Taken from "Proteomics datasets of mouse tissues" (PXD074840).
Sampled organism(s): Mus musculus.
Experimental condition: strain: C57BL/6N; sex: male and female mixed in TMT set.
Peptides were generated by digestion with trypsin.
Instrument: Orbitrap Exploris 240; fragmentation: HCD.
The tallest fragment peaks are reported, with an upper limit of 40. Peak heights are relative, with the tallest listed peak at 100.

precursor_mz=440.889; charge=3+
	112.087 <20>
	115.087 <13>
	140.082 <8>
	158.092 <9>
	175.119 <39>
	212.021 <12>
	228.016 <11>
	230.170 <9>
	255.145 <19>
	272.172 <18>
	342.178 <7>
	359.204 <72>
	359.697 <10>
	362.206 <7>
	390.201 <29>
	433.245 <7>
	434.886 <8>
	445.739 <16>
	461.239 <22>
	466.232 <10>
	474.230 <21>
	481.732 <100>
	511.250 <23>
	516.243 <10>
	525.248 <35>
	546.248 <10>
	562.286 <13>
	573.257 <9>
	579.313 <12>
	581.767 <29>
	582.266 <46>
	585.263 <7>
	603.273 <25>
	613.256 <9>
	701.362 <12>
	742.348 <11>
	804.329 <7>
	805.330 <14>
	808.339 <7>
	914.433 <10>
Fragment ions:
y1+ +R: 175.119
y2+ +P: 272.172
y3+ +S: 359.204
y4+ +D: 474.230
y5+ +E: 603.273
y8++ +ATR: 466.232
b1+ +(tmt)-C(cam): 390.201
b2+ +A: 461.239
b3+ +T: 562.286
b4++ +R: 359.697
b6++ +ED: 481.732
b7++ +S: 525.248
y1-NH3+: 158.092
y2-NH3+: 255.145
y3-NH3+: 342.178
y5-H2O+: 585.263
y6-NH3+: 742.348
y8-NH3+: 914.433
b4-NH3+: 701.362
b7-H2O++: 516.243
a1+: 362.206
a2+: 433.245
prec-H2O+++: 434.886
imm(R-NH3): 112.087
intact tag: 230.170
First choice: (tmt)-C(cam)ATREDSPR
Confidence in the match: very high
Alternatives: none found
PTMs: a TMT 6/10/11-plex tag on the N-terminus and carbamidomethylation on C1
Formula: C49[13C]4H90N17[15N]O19S
Monoisotopic mass: 1319.6455 Da
Backbone bonds with an ion: 8 of 8
Source protein: Four and a half LIM domains protein 1 (Fhl1, P97447)
Observed mass: 1319.645 Da
Residues whose order the peaks leave open: none